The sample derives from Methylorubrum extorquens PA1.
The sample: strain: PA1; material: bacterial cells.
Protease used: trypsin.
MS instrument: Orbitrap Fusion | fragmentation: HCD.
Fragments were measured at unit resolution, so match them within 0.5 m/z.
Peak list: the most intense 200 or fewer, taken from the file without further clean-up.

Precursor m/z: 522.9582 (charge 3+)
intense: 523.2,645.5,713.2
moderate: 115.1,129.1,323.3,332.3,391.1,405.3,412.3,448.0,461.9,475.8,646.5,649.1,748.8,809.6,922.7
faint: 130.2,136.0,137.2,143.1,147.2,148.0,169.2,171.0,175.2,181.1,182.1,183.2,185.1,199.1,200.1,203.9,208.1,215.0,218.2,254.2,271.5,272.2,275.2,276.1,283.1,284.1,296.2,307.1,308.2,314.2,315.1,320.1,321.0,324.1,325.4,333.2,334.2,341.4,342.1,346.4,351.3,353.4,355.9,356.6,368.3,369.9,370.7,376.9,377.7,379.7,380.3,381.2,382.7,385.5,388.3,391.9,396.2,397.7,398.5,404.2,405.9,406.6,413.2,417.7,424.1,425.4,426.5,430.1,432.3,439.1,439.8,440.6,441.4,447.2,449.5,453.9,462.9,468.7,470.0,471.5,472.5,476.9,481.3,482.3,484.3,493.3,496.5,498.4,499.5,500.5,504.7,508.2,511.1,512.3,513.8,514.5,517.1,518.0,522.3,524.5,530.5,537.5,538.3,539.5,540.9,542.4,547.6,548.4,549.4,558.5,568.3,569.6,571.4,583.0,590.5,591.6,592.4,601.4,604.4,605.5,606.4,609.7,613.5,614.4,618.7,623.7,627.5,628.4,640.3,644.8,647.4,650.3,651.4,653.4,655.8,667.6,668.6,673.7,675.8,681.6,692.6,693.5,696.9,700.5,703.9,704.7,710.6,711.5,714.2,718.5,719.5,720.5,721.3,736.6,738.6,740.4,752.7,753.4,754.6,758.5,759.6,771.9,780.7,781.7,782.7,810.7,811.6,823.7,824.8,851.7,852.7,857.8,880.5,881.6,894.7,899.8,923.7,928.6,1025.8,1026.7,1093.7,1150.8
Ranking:
- AAKDRPAVLPTDGGAK | high, 99%
PTMs: none; Theoretical neutral mass: 1565.8526 Da; Backbone bonds with an ion: 12 of 15; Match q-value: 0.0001; Order not shown by the fragments: P6-A7, T11-D12
Fragment matches: b2 (143.1), y1 (147.2), y2 (218.2), y7++ (323.3), y4 (332.3), b7++ (355.9), y8++ (379.7), b8++ (405.3), b9++ (461.9), y14+++ (475.8), y15+++ (499.5), precursor-H2O+++ (517.1), b5 (542.4), y6 (548.4), y6 isotope (549.4), y12++ (591.6), y7 (645.5), y7 isotope (646.5), y13++ (649.1), b7 (710.6), b7 isotope (711.5), y14++ (713.2), y15++ (748.8), y8 (758.5), y8 isotope (759.6), b8 (809.6), b8 isotope (810.7), b9 (922.7), b9 isotope (923.7)